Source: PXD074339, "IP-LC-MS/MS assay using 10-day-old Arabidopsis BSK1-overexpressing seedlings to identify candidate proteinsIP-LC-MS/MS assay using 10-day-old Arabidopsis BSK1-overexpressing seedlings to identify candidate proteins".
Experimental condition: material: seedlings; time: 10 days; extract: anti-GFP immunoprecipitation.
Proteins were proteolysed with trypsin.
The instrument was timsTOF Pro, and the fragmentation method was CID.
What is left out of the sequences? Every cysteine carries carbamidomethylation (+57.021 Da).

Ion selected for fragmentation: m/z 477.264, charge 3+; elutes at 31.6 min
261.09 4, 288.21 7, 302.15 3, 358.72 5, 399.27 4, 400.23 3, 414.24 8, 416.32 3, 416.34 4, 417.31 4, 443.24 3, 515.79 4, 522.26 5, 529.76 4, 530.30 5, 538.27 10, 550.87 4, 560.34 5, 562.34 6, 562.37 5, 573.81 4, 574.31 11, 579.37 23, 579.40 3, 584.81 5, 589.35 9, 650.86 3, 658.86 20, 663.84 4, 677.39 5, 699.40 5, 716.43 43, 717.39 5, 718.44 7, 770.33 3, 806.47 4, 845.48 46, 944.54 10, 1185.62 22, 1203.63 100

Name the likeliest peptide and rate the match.
LIGSDVEHYIRK
Confidence: 99%

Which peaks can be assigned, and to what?
  358.72 y5++
  399.27 y3-NH3
  414.24 y6-H2O++
  562.34 y4-NH3
  573.81 y9++
  579.37 y4
  658.86 y11++
  699.40 y5-NH3
  716.43 y5
  845.48 y6
  944.54 y7
  1185.62 y10-H2O
  1203.63 y10

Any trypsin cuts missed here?
missed=1; after R11.

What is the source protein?
NAD(P)H-quinone oxidoreductase subunit M, chloroplastic (ndhM, Q2V2S7), residues 162 to 173 (not unique: other genes encoding it, 1).

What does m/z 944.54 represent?
You are looking at y7 at m/z 944.54, which corresponds to the last 7 residues (VEHYIRK), charge 1+.